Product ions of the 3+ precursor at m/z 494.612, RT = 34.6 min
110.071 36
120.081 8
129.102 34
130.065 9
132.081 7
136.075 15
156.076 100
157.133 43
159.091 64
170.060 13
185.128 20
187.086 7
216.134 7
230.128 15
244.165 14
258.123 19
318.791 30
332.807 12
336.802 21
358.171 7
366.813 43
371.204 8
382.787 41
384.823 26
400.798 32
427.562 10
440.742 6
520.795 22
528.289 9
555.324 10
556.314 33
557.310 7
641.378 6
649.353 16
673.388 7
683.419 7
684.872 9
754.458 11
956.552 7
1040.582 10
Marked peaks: 156.076 -> y(1), 555.324 -> y(5), 683.419 -> y(6), 754.458 -> y(7), 1040.582 -> y(10), 520.795 -> y(10)^2, 649.353 -> y(12)^2, 684.872 -> y(13)^2, 185.128 -> b(2), 371.204 -> b(3), 556.314 -> b(11)^2, 157.133 -> a(2), 216.134 -> internal-SK, 230.128 -> internal-AW-CO, 258.123 -> internal-AW, 358.171 -> internal-ASAQ, 110.071 -> Imm-H, 159.091 -> Imm-W
Possible peptides:
* LAWASAQAKALSKH, probability 0.99
Mods: none
Elemental formula: C67H108N20O18
Bond coverage: 9 of 13
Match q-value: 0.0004
Taxon: Homo sapiens
Neutral mass: 1480.814 Da

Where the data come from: The sample originates from Homo sapiens. HLA ligandomics of clear cell renal cell carcinoma tumors, paired non-tumor kidney tissue and benign tissues was used to find tumor-exclusive HLA-presented peptides. These were intersected with ccRCC-enriched pathway genes from transcriptomics to propose immunotherapy targets. Sample details: material: tumor tissue; clinical group: clear cell renal cell carcinoma; extract: HLA class II peptides (Tü39 and L243 immunoprecipitation). Note that the peptides were measured with no protease digestion. Setup: LTQ Orbitrap, HCD.